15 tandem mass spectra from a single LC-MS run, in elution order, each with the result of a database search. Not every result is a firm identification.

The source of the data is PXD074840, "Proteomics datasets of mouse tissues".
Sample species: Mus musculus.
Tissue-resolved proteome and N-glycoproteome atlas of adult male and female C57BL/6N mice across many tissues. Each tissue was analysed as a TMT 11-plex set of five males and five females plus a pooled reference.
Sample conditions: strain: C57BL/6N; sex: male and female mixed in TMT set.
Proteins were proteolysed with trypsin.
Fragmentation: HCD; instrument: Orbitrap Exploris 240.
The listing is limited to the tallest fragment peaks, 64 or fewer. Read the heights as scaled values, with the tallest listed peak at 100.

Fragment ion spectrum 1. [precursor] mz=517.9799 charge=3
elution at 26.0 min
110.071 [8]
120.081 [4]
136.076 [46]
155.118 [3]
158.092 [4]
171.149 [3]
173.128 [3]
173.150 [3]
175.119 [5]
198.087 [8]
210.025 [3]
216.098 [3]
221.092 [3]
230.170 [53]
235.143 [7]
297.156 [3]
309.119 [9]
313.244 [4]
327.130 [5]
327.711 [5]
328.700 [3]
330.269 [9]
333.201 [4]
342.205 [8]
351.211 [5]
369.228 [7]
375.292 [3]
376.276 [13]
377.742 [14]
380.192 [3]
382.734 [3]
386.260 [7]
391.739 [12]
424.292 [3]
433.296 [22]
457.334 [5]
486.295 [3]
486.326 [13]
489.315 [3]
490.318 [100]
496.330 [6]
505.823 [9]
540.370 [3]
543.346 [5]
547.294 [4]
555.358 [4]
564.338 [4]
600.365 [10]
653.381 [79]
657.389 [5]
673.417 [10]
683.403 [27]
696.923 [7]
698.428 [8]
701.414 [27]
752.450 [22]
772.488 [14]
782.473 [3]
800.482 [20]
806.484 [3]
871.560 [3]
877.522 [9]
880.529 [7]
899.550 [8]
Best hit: K[+229.1629]QGGTVVYGGK[+229.1629]
Confidence in the match: 0.98
Ions assigned:
376.28 → y(1)+
433.30 → y(2)+
490.32 → y(3)+
653.38 → y(4)+
752.45 → y(5)+
486.33 → b(2)+
543.35 → b(3)+
600.37 → b(4)+
701.41 → b(5)+
351.21 → b(5)++
800.48 → b(6)+
899.55 → b(7)+
683.40 → b(5)-H2O+
342.21 → b(5)-H2O++
782.47 → b(6)-H2O+
391.74 → b(6)-H2O++
330.27 → a(1)+
673.42 → a(5)+
772.49 → a(6)+
871.56 → a(7)+
198.09 → internal GGT-H2O
216.10 → internal GGT
221.09 → internal YG
136.08 → imm(Y)
230.17 → intact tag

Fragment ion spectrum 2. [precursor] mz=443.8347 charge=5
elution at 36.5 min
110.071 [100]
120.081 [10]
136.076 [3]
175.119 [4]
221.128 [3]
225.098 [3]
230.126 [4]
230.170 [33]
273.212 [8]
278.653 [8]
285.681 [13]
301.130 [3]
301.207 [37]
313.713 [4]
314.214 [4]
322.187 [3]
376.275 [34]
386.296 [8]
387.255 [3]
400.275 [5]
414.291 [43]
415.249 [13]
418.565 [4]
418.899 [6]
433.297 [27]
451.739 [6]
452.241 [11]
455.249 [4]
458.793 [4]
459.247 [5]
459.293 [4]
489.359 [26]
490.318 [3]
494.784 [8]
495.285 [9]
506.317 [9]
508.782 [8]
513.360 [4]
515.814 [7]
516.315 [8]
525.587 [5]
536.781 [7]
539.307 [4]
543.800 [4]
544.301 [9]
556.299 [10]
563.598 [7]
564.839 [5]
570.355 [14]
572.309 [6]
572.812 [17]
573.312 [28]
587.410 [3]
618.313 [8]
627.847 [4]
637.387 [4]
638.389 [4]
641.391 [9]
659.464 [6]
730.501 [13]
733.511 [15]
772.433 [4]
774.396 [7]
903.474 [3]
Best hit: [+229.1629]-ALLNN[+0.9840]SHYYHMAHGK[+229.1629]
Confidence in the match: 0.55
Competing matches: [+229.1629]-ALLN[+0.9840]NSHYYHMAHGK[+229.1629] 0.40
These differ only in where the modification sits.
Ions assigned for the first candidate:
376.28 → y(1)+
433.30 → y(2)+
570.36 → y(3)+
285.68 → y(3)++
641.39 → y(4)+
772.43 → y(5)+
455.25 → y(6)++
536.78 → y(7)++
618.31 → y(8)++
563.60 → y(12)+++
301.21 → b(1)+
414.29 → b(2)+
525.59 → b(11)+++
273.21 → a(1)+
386.30 → a(2)+
225.10 → internal SH
301.13 → internal HY
110.07 → imm(H)
136.08 → imm(Y)
230.17 → intact tag

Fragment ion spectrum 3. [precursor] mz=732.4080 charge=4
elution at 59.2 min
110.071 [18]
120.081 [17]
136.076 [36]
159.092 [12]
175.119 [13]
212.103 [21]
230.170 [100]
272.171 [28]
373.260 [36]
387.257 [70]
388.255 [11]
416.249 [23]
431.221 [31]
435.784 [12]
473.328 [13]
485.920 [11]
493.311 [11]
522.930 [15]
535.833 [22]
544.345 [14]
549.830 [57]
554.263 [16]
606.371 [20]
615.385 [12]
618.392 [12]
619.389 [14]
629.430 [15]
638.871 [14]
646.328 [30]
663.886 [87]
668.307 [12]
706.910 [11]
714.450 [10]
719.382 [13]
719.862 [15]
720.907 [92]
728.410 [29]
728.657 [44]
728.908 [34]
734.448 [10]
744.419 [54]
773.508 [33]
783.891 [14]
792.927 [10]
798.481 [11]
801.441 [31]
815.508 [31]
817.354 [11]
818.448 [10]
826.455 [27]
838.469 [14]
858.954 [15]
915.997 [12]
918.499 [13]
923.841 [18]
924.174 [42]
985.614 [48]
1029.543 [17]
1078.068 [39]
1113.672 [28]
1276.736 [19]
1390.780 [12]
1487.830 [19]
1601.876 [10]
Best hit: no confident match

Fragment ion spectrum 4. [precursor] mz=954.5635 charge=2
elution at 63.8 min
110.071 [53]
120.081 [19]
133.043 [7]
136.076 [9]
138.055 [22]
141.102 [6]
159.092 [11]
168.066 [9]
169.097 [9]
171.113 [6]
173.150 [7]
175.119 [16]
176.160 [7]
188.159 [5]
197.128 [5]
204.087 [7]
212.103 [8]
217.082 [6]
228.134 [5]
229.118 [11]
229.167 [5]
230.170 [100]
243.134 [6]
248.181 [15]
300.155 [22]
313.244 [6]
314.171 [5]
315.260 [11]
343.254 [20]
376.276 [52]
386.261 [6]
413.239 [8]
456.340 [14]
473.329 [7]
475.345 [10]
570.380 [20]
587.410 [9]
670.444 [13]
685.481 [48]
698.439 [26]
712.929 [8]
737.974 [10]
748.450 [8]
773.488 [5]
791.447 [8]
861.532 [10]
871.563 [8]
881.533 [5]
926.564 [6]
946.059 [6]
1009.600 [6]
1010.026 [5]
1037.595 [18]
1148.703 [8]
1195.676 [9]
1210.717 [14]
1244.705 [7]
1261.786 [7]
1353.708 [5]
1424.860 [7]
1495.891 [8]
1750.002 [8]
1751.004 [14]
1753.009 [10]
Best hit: ADLIAYLK[+229.1629]K[+229.1629]ATNE
Confidence in the match: 0.90
Ions assigned:
791.45 → y(5)+
1148.70 → y(6)+
1261.79 → y(7)+
1424.86 → y(8)+
712.93 → y(8)++
1495.89 → y(9)+
748.45 → y(9)++
861.53 → y(11)++
300.16 → b(3)+
413.24 → b(4)+
737.97 → b(9)++
773.49 → b(10)++
946.06 → precursor-NH3++
136.08 → imm(Y)
230.17 → intact tag

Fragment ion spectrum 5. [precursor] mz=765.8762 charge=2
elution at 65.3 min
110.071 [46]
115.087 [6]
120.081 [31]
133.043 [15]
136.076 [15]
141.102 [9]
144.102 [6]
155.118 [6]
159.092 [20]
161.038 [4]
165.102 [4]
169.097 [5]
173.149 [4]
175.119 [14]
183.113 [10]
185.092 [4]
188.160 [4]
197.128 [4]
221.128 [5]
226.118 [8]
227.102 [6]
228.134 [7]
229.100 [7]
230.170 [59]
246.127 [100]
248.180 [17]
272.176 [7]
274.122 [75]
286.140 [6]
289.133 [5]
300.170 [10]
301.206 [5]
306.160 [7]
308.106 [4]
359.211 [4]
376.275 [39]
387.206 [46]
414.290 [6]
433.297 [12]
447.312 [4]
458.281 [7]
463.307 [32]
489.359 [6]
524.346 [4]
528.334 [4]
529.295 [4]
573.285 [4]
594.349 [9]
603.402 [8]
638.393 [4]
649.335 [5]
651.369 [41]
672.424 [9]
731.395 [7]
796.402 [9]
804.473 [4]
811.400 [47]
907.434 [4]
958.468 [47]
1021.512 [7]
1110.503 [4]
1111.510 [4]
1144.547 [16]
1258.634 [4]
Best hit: C[+57.0215]LLWFC[+57.0215]GMSK[+229.1629]
Confidence in the match: 0.99
Ions assigned:
376.28 → y(1)+
463.31 → y(2)+
594.35 → y(3)+
651.37 → y(4)+
811.40 → y(5)+
958.47 → y(6)+
1144.55 → y(7)+
274.12 → b(2)+
387.21 → b(3)+
573.29 → b(4)+
133.04 → a(1)+
246.13 → a(2)+
359.21 → a(3)+
272.18 → internal LW-CO
300.17 → internal LW
308.11 → internal FC[+57.0215]
120.08 → imm(F)
159.09 → imm(W)
230.17 → intact tag

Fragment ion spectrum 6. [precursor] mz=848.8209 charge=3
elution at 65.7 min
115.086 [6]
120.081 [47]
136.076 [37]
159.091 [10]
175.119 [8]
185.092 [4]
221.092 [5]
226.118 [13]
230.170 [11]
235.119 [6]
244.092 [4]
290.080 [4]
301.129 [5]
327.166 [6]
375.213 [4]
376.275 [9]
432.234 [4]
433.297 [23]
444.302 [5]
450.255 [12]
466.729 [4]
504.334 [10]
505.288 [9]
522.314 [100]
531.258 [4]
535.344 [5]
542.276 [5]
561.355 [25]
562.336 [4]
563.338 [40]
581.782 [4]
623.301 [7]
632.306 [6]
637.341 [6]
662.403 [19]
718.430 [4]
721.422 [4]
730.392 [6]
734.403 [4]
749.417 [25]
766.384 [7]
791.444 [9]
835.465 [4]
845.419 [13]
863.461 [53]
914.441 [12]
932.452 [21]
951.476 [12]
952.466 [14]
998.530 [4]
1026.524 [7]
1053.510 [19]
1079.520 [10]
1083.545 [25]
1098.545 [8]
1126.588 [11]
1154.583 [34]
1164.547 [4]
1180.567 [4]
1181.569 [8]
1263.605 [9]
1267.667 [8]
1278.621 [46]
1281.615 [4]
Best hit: [+229.1629]-PAMPQGK[+229.1629]SATLFSRHTK[+229.1629]
Confidence in the match: 0.25
Competing matches: NEVAALTAAGK[+229.1629]EVMIVGVGEK[+229.1629] 0.10
Different peptides fit this precursor.
Ions assigned for the first candidate:
376.28 → y(1)+
835.47 → b(12)-H2O++
120.08 → imm(F)
230.17 → intact tag

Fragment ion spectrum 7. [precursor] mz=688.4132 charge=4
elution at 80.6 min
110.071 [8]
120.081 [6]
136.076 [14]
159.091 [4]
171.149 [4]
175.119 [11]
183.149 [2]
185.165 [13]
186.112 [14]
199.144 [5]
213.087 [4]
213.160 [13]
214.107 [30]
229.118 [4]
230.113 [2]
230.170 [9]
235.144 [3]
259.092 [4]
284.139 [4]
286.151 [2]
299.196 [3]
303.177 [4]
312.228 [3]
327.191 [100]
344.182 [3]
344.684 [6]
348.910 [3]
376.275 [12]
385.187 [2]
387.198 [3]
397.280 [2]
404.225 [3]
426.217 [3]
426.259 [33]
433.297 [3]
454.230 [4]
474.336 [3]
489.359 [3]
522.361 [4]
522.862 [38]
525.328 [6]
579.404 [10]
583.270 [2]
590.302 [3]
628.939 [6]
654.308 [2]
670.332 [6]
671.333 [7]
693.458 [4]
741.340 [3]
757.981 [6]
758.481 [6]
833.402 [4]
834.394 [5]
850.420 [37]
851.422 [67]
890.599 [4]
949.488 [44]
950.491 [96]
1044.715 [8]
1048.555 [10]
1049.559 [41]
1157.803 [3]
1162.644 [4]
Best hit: VLLASPDLQEAVEEVLPTLK[+229.1629]K[+229.1629]
Confidence in the match: 0.90
Ions assigned:
376.28 → y(1)+
474.34 → y(4)++
1044.72 → y(5)+
522.86 → y(5)++
348.91 → y(5)+++
1157.80 → y(6)+
579.40 → y(6)++
628.94 → y(7)++
693.46 → y(8)++
757.98 → y(9)++
213.16 → b(2)+
397.28 → b(4)+
1049.56 → b(10)-NH3+
185.17 → a(2)+
454.23 → internal PDLQ
583.27 → internal PDLQE
654.31 → internal PDLQEA
230.17 → intact tag
758.48 → y(9)++ iso1

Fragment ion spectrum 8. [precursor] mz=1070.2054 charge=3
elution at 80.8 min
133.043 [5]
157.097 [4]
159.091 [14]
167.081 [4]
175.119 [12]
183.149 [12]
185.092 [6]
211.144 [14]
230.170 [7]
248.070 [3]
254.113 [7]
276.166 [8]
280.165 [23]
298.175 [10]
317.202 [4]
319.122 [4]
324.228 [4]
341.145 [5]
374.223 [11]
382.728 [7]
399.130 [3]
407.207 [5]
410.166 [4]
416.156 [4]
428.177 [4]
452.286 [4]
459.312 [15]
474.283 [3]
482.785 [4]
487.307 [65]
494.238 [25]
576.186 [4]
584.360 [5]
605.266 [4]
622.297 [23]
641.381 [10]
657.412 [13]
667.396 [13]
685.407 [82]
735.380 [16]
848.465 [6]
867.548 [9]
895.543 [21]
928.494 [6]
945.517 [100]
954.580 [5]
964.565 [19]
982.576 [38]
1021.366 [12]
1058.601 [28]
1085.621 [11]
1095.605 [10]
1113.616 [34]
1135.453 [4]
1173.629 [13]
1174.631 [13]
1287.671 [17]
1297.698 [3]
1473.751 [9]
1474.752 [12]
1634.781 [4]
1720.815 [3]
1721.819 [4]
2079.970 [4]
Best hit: [+229.1629]-SGLPTPLSMP[+15.9949]SSSSC[+57.0215]WNDLPLLQSMTR with an M+1 precursor
Confidence in the match: 0.85
Ions assigned:
175.12 → y(1)+
276.17 → y(2)+
407.21 → y(3)+
494.24 → y(4)+
622.30 → y(5)+
735.38 → y(6)+
848.47 → y(7)+
945.52 → y(8)+
1058.60 → y(9)+
1173.63 → y(10)+
1287.67 → y(11)+
1473.75 → y(12)+
1720.82 → y(14)+
317.20 → b(1)+
374.22 → b(2)+
487.31 → b(3)+
584.36 → b(4)+
685.41 → b(5)+
895.54 → b(7)+
982.58 → b(8)+
1113.62 → b(9)+
605.27 → y(5)-NH3+
928.49 → y(8)-NH3+
667.40 → b(5)-H2O+
964.57 → b(8)-H2O+
1095.61 → b(9)-H2O+
459.31 → a(3)+
657.41 → a(5)+
867.55 → a(7)+
954.58 → a(8)+
1085.62 → a(9)+
183.15 → internal LP-CO
211.14 → internal LP
248.07 → internal SC[+57.0215]
280.17 → internal PLS-H2O
298.18 → internal PLS
324.23 → internal LPL
416.16 → internal WND
452.29 → internal PLLQ
576.19 → internal C[+57.0215]WND
133.04 → imm(C(cam))
159.09 → imm(W)
230.17 → intact tag
1174.63 → y(10)+ iso1
1474.75 → y(12)+ iso1
1721.82 → y(14)+ iso1

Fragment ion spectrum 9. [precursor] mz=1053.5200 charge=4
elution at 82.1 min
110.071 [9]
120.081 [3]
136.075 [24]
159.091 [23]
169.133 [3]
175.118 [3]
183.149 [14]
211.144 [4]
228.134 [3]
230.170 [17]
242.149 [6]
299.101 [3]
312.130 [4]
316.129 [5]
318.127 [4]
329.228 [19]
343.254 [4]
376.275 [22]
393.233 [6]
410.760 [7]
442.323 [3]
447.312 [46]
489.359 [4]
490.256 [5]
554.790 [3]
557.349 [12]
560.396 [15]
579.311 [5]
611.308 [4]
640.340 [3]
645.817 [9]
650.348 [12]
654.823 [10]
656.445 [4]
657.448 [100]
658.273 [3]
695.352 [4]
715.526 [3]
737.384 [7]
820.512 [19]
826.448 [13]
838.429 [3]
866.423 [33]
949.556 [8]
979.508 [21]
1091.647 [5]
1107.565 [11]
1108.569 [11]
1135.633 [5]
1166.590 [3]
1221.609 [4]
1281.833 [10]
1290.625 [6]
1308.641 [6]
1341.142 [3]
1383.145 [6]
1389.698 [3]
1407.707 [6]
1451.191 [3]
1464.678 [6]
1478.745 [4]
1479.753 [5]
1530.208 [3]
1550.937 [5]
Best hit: [+229.1629]-YWASELQNSVAYEC[+57.0215]VQLHGGWGYM[+15.9949]WEYPIAK[+229.1629] with an M+1 precursor
Confidence in the match: 0.90
Ions assigned:
376.28 → y(1)+
447.31 → y(2)+
560.40 → y(3)+
657.45 → y(4)+
329.23 → y(4)++
820.51 → y(5)+
410.76 → y(5)++
949.56 → y(6)+
1135.63 → y(7)+
393.23 → b(1)+
579.31 → b(2)+
650.35 → b(3)+
737.38 → b(4)+
866.42 → b(5)+
979.51 → b(6)+
1107.57 → b(7)+
1221.61 → b(8)+
1308.64 → b(9)+
1407.71 → b(10)+
1478.75 → b(11)+
1383.15 → b(22)++
1464.68 → b(23)++
1290.63 → b(9)-H2O+
1389.70 → b(10)-H2O+
838.43 → a(5)+
183.15 → internal PI-CO
211.14 → internal PI
228.13 → internal VQ
242.15 → internal LQ
316.13 → internal WE
110.07 → imm(H)
136.08 → imm(Y)
159.09 → imm(W)
230.17 → intact tag
1108.57 → b(7)+ iso1
1479.75 → b(11)+ iso1

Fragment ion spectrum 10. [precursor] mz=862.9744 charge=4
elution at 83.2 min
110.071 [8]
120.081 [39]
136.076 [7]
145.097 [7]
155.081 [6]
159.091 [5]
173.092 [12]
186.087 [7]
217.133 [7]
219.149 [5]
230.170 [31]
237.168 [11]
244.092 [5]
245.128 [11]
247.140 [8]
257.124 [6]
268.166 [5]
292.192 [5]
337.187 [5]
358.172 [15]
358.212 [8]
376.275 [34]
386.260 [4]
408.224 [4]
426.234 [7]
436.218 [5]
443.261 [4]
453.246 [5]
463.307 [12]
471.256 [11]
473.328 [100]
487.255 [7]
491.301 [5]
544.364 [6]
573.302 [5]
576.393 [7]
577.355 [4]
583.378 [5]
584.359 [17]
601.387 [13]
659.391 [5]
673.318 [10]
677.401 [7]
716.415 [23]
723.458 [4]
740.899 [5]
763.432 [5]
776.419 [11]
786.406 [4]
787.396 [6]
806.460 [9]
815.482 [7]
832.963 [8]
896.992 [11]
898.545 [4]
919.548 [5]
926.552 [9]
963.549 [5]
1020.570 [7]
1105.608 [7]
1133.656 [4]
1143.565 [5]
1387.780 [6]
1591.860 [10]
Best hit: TAGQLPFLEGEIFDSVK[+229.1629]PGLSAFVDQPK[+229.1629]
Confidence in the match: 0.90
Ions assigned:
376.28 → y(1)+
473.33 → y(2)+
237.17 → y(2)++
601.39 → y(3)+
716.42 → y(4)+
815.48 → y(5)+
1387.78 → y(11)+
173.09 → b(2)+
358.17 → b(4)+
471.26 → b(5)+
1143.57 → b(11)+
583.38 → y(3)-H2O+
584.36 → y(3)-NH3+
155.08 → b(2)-H2O+
453.25 → b(5)-H2O+
145.10 → a(2)+
443.26 → a(5)+
186.09 → internal GQ
217.13 → internal PF-CO
244.09 → internal DQ
245.13 → internal PF
257.12 → internal AGQ
268.17 → internal PGL
358.21 → internal LPF
426.23 → internal PGLSA
487.26 → internal PFLE
544.36 → internal SVK[+229.1629]
573.30 → internal PGLSAF
659.39 → internal DSVK[+229.1629]
673.32 → internal PFLEGE
120.08 → imm(F)
230.17 → intact tag

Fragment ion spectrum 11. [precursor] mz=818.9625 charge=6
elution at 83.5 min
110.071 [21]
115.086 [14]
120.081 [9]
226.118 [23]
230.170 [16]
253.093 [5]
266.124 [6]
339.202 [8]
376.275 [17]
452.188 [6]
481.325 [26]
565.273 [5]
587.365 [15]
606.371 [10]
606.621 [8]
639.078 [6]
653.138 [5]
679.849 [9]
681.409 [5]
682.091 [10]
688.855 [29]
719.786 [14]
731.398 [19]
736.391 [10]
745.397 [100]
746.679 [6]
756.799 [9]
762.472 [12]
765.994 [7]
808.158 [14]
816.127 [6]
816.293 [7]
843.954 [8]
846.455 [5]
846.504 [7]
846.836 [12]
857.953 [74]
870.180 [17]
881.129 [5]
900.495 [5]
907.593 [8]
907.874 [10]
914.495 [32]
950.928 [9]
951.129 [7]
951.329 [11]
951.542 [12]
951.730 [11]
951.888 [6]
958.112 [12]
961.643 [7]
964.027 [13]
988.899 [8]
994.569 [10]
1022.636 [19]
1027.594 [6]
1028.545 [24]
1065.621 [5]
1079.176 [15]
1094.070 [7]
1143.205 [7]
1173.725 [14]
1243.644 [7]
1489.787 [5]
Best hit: [+229.1629]-GSIMLDREASSLPQLVEMIADHQIETGLLK[+229.1629]PDLK[+229.1629]DK[+229.1629] with an M+1 precursor
Confidence in the match: 0.98
Ions assigned:
376.28 → y(1)+
961.64 → y(4)+
481.33 → y(4)++
1173.73 → y(6)+
587.37 → y(6)++
765.99 → y(7)++
907.59 → y(10)++
958.11 → y(11)++
639.08 → y(11)+++
1022.64 → y(12)++
682.09 → y(12)+++
1079.18 → y(13)++
719.79 → y(13)+++
1143.21 → y(14)++
762.47 → y(14)+++
808.16 → y(15)+++
846.50 → y(16)+++
870.18 → y(17)+++
907.87 → y(18)+++
994.57 → y(20)+++
1027.59 → y(21)+++
846.46 → b(6)+
688.86 → b(11)++
1489.79 → b(12)+
745.40 → b(12)++
857.95 → b(14)++
914.50 → b(15)++
964.03 → b(16)++
1028.55 → b(17)++
1094.07 → b(18)++
1243.64 → b(21)++
679.85 → b(11)-H2O++
736.39 → b(12)-H2O++
226.12 → internal PQ
253.09 → internal DH
266.12 → internal HQ
339.20 → internal LPQ
452.19 → internal ADHQ
110.07 → imm(H)
230.17 → intact tag
846.84 → y(16)+++ iso1

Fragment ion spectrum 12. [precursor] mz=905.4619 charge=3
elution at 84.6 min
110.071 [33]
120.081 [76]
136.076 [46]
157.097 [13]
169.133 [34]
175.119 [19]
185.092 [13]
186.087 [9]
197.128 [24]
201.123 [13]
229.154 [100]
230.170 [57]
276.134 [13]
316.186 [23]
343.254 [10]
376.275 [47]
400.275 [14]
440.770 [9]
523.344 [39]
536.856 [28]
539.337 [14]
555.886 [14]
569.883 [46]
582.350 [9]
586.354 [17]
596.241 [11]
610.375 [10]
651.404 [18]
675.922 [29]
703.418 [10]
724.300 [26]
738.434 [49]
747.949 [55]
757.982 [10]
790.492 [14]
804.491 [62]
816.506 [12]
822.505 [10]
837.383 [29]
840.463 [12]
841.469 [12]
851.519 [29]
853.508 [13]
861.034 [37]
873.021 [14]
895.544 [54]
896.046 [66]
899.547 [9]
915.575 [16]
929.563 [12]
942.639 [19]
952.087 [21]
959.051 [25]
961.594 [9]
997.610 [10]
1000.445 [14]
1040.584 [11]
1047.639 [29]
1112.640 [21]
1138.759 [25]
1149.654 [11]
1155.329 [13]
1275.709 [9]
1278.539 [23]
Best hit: DNSAAHQIYYDLFEPVLSQFK[+229.1629]
Confidence in the match: 0.99
Ions assigned:
376.28 → y(1)+
523.34 → y(2)+
651.40 → y(3)+
738.43 → y(4)+
851.52 → y(5)+
1047.64 → y(7)+
596.24 → b(6)+
724.30 → b(7)+
837.38 → b(8)+
1000.45 → b(9)+
1278.54 → b(11)+
110.07 → imm(H)
120.08 → imm(F)
136.08 → imm(Y)
230.17 → intact tag

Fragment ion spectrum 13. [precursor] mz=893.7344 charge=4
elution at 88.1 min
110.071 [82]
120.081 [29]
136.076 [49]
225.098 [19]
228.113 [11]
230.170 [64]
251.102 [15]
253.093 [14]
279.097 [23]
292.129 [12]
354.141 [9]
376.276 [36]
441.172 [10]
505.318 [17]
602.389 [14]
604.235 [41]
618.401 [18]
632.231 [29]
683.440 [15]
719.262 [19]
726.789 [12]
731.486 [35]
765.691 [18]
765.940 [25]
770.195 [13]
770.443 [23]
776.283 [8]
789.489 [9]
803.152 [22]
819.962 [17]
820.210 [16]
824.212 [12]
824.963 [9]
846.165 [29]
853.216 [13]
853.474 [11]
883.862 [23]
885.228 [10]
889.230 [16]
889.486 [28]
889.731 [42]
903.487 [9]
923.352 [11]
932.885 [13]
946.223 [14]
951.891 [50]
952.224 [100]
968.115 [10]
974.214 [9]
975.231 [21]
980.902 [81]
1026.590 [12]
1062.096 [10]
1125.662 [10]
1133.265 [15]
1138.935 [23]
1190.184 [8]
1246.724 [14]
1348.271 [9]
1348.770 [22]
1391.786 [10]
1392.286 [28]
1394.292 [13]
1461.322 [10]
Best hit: YDTDHSGFIETEELK[+229.1629]NFLK[+229.1629]DLLEK[+229.1629]
Confidence in the match: 0.99
Ions assigned:
376.28 → y(1)+
505.32 → y(2)+
618.40 → y(3)+
731.49 → y(4)+
602.39 → y(6)++
789.49 → y(9)++
968.12 → y(10)++
683.44 → y(11)+++
803.15 → y(14)+++
846.17 → y(15)+++
883.86 → y(16)+++
932.89 → y(17)+++
951.89 → y(18)+++
980.90 → y(19)+++
1026.59 → y(20)+++
824.21 → y(22)++++
279.10 → b(2)+
632.23 → b(5)+
719.26 → b(6)+
776.28 → b(7)+
923.35 → b(8)+
251.10 → a(2)+
604.24 → a(5)+
889.23 → precursor-H2O++++
225.10 → internal HS
253.09 → internal DH
292.13 → internal SGF
354.14 → internal TDH
441.17 → internal TDHS
110.07 → imm(H)
120.08 → imm(F)
136.08 → imm(Y)
230.17 → intact tag
889.49 → precursor-H2O++++ iso1
889.73 → precursor-H2O++++ iso2
952.22 → y(18)+++ iso1

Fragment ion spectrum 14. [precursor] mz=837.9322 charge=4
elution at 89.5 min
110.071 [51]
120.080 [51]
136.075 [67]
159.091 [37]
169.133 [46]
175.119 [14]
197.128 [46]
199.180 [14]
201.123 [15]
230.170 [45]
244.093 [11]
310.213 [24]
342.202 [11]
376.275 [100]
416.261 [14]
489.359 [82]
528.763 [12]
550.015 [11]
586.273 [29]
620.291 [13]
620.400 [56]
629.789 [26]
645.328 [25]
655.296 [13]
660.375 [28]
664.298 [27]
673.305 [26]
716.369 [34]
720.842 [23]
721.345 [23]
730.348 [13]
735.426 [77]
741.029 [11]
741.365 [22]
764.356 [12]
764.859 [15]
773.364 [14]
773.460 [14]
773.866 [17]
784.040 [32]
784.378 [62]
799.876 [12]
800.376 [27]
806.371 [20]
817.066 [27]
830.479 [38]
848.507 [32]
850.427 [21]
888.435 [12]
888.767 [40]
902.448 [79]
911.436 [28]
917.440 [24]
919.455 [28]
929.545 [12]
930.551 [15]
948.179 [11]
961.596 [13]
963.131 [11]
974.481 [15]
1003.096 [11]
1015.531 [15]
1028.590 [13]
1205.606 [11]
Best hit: VNTLNK[+229.1629]EVQSEFIEVMNEIWANDQIR
Confidence in the match: 0.90
Ions assigned:
175.12 → y(1)+
416.26 → y(3)+
645.33 → y(5)+
716.37 → y(6)+
902.45 → y(7)+
1015.53 → y(8)+
1028.59 → b(7)+
800.38 → y(13)-H2O++
120.08 → imm(F)
159.09 → imm(W)
230.17 → intact tag

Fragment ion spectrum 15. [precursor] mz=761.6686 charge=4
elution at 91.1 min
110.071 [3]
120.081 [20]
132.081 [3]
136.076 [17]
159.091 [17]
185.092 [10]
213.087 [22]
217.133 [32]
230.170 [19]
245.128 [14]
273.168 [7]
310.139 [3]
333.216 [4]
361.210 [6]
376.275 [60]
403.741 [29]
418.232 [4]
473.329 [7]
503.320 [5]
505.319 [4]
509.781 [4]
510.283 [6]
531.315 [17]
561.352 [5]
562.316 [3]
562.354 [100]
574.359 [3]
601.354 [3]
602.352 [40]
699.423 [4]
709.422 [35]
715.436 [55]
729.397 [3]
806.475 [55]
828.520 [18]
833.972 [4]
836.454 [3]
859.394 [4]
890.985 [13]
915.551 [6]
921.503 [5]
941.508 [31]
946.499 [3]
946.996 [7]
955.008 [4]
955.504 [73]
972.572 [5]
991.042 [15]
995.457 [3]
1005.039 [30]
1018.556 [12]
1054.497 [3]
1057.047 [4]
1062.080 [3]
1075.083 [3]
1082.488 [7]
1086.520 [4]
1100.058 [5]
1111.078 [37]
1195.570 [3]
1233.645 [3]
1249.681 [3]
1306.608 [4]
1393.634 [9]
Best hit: [+229.1629]-MGLALISGYNLFRDEVP[+15.9949]DPFWK[+229.1629] with an M+1 precursor
Confidence in the match: 0.85
Ions assigned:
376.28 → y(1)+
562.35 → y(2)+
709.42 → y(3)+
806.48 → y(4)+
403.74 → y(4)++
921.50 → y(5)+
361.21 → b(1)+
418.23 → b(2)+
531.32 → b(3)+
602.35 → b(4)+
715.44 → b(5)+
828.52 → b(6)+
915.55 → b(7)+
972.57 → b(8)+
1249.68 → b(10)+
890.99 → b(14)++
955.50 → b(15)++
1005.04 → b(16)++
273.17 → y(2)-NH3++
946.50 → b(15)-H2O++
947.00 → b(15)-NH3++
333.22 → a(1)+
503.32 → a(3)+
574.36 → a(4)+
185.09 → internal DP-CO
213.09 → internal DP
217.13 → internal PF-CO
245.13 → internal PF
120.08 → imm(F)
136.08 → imm(Y)
159.09 → imm(W)
230.17 → intact tag